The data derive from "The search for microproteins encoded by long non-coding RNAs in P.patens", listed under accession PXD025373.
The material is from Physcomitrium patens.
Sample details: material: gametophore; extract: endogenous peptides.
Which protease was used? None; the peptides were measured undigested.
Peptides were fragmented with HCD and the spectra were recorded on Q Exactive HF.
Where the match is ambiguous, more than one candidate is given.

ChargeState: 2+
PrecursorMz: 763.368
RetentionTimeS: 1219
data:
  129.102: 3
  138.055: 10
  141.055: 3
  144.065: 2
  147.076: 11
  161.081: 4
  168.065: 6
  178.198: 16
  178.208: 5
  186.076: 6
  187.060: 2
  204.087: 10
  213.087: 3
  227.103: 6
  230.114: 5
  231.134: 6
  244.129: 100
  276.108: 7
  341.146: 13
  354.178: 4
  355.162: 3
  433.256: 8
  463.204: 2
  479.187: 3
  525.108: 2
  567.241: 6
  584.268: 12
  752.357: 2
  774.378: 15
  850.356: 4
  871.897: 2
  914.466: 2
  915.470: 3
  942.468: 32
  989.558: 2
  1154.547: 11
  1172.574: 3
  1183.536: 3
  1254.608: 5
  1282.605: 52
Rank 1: VPVHPEDPAPDQPQ
ID confidence: probable
Lower-ranked matches: n/a
Mods: none
Elemental formula: C67H100N18O23
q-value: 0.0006
Protein: Uncharacterized protein (LOC112293673, A0A2K1L349)
Position in protein: 3-16
Precursor neutral mass: 1524.721 Da
Fragment assignments: [(244.129, "y2"), (1282.605, "b12"), (942.468, "b9"), (774.378, "b7"), (341.146, "PDQ internal"), (584.268, "y5"), (147.076, "y1"), (1154.547, "b11"), (433.256, "b4"), (227.103, "y2-NH3"), (567.241, "y5-NH3"), (1254.608, "a12"), (850.356, "y8-NH3"), (354.178, "y3-H2O"), (355.162, "y3-NH3"), (213.087, "DP internal"), (479.187, "HPED internal"), (752.357, "y7")]